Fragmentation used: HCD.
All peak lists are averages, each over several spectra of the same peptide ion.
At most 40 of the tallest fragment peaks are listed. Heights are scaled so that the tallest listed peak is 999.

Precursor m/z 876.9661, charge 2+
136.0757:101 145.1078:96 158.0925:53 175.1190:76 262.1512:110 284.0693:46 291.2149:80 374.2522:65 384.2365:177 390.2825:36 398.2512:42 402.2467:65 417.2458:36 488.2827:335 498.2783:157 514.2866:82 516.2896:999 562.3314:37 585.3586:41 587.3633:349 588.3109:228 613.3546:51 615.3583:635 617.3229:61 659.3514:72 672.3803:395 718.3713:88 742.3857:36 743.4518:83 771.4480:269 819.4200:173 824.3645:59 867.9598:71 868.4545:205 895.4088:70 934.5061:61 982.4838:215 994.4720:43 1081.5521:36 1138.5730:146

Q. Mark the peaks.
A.
* 175.12 = y(1)
* 417.25 = y(3)
* 488.28 = y(4)
* 617.32 = y(5)
* 718.37 = y(6)
* 819.42 = y(7)
* 982.48 = y(8)
* 1081.55 = y(9)
* 1138.57 = y(10)
* 402.25 = b(3)
* 516.29 = b(4)
* 615.36 = b(5)
* 672.38 = b(6)
* 771.45 = b(7)
* 934.51 = b(8)
* 158.09 = y(1)-NH3
* 384.24 = b(3)-H2O
* 498.28 = b(4)-H2O
* 374.25 = a(3)
* 587.36 = a(5)
* 743.45 = a(7)
* 867.96 = precursor-H2O++
* 868.45 = precursor-NH3++
* 136.08 = Imm-Y
* 145.11 = intact tag

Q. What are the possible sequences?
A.
1. (itraq4)-LGSNVGVYTTEALER 0.99